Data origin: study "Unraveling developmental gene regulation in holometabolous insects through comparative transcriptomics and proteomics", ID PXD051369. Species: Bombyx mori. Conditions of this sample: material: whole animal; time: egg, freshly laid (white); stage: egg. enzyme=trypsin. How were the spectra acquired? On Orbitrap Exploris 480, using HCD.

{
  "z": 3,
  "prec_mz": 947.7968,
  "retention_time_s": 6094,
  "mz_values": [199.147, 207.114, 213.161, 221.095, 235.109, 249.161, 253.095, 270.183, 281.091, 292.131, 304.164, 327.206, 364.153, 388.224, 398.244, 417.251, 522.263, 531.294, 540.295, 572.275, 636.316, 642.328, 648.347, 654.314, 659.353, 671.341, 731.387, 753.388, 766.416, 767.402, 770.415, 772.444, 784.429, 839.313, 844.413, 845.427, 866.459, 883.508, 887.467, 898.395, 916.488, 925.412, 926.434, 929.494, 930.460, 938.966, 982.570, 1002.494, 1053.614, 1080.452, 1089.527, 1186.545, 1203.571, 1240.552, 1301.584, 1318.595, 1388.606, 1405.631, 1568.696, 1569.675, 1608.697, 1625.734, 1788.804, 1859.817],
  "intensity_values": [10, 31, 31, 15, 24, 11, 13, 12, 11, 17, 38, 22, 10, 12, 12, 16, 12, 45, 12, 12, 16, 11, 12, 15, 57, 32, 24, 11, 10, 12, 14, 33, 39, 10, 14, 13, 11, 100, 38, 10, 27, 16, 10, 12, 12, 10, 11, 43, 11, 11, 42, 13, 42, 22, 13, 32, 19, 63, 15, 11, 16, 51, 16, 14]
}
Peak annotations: 199.147 int VV | 207.114 int AY-CO | 213.161 b2 | 221.095 int YG | 235.109 int AY | 270.183 int GLV | 292.131 int AYG | 304.164 y2 | 327.206 b3 | 398.244 b4 | 417.251 y3 | 531.294 y4 | 642.328 y5-NH3 | 654.314 b7-NH3 | 659.353 y5 | 671.341 b7 | 766.416 b8-H2O | 767.402 b8-NH3 | 772.444 y6 | 784.429 b8 | 887.467 y7 | 982.570 b10 | 1002.494 y8 | 1089.527 y9 | 1186.545 y10-NH3 | 1203.571 y10 | 1301.584 y11-NH3 | 1318.595 y11 | 1388.606 y12-NH3 | 1405.631 y12 | 1568.696 y13 | 1608.697 y14-NH3 | 1859.817 y16
Top candidate: IVNASEGLVVAYGYSDNSDDIQNLER (very high, 99%)
Modifications: none; Calculated mass: 2840.3464 Da; Mass error: +7.8 ppm; Explained intensity: 61%; Bond coverage: 18 of 25; Neutral mass: 2840.369 Da